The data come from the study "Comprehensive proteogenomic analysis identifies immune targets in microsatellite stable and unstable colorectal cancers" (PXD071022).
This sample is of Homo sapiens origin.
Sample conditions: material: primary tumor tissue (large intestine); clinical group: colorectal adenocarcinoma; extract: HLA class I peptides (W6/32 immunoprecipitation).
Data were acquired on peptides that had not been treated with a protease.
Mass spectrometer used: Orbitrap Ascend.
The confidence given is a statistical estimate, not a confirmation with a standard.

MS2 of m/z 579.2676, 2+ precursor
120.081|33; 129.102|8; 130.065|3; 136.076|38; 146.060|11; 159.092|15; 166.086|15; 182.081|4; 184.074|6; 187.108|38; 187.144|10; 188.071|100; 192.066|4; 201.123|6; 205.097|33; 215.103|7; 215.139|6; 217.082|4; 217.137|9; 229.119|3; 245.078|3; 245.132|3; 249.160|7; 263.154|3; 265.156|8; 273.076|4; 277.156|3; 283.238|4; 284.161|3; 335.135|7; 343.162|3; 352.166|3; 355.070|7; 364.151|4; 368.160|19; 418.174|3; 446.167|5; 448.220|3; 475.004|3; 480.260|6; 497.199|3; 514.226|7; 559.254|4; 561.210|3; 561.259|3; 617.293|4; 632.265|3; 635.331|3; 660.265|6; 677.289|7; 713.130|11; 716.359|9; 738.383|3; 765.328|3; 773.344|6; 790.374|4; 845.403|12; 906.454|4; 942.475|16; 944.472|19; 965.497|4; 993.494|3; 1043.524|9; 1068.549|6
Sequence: DVQNGYLYW
How sure: 0.99
Formula: C55H72N12O16
Monoisotopic mass: 1156.5189 Da
Error: +1.5 ppm
Matched intensity: 33%
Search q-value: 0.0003
Protein: Prolow-density lipoprotein receptor-related protein 1 (LRP1, Q07954)
Residues: 3153-3161
Observed mass: 1156.521 Da
Order not fixed by the main ion series: D1-V2, N4-G5
Assigned peaks:
- 136.076: Y immonium
- 159.092: W immonium
- 187.108: a2
- 205.097: y1
- 215.103: b2
- 335.135: int. NGY
- 343.162: b3
- 368.160: y2
- 448.220: int. NGYL
- 497.199: b5-NH3
- 514.226: b5
- 660.265: b6-NH3
- 677.289: b6
- 773.344: b7-NH3
- 790.374: b7